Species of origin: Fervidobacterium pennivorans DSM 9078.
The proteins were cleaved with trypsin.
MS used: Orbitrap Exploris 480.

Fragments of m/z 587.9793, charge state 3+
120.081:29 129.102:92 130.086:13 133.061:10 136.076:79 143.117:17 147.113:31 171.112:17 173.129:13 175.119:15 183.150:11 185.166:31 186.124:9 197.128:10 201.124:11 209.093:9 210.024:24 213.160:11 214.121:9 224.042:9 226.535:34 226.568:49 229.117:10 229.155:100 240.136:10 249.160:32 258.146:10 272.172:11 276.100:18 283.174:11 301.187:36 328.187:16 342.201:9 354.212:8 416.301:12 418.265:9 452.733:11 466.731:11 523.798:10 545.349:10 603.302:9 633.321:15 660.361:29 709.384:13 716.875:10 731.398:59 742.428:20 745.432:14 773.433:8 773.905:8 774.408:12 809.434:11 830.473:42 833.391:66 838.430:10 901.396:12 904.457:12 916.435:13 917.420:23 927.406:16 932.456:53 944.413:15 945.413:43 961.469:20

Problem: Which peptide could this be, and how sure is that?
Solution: SGEAGRGFAVVADEIRK (99%)

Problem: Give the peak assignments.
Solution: y1-18 129.10; b9 833.39; y6 731.40; b10 932.46; y7 830.47; y1 147.11; y5 660.36; F immonium 120.08; y1-17 130.09; y3 416.30; a10 904.46; y15^2 809.43; b10^2 466.73; y4 545.35

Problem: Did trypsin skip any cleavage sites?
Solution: Yes, 2: after R6 and R16.